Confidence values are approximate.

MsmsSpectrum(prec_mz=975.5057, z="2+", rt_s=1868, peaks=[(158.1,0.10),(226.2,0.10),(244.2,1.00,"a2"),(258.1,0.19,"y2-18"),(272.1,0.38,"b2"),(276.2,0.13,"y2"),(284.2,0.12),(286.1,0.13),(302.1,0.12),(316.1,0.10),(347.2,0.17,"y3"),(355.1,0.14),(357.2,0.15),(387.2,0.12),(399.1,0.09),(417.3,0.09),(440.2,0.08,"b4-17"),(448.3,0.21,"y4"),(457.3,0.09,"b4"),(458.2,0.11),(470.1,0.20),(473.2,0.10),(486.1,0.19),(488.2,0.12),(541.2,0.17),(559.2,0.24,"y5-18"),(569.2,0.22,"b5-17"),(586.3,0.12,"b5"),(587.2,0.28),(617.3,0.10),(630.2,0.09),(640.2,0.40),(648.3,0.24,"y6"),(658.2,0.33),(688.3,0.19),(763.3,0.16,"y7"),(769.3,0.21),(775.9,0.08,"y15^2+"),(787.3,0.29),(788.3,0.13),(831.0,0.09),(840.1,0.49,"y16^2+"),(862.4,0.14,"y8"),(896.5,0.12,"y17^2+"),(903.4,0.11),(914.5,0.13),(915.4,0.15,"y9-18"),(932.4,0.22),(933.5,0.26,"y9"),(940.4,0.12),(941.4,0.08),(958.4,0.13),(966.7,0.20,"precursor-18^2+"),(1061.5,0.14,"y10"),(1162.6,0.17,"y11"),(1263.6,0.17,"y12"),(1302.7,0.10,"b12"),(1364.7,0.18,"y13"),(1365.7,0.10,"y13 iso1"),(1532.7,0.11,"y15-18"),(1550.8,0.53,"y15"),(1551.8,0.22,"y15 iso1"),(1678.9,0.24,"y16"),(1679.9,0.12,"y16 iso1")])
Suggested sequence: [+57.0215]-TLKGETTTKAVDAETAEK, strong
Precursor error: +0.8 ppm; Explained intensity: 57%; Bond coverage: 15 of 17; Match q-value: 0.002; From protein: Immunoglobulin G-binding protein G (spg, P06654)

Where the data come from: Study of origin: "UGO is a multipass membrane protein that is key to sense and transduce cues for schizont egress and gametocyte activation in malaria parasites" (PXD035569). Source organism: Plasmodium berghei ANKA. Sample details: strain: ANKA; material: purified gametocytes; extract: co-immunoprecipitation, on-bead trypsin digest. Digested with trypsin. Analysis was carried out on Orbitrap Fusion Lumos. Fragment m/z values are accurate only to about 0.5.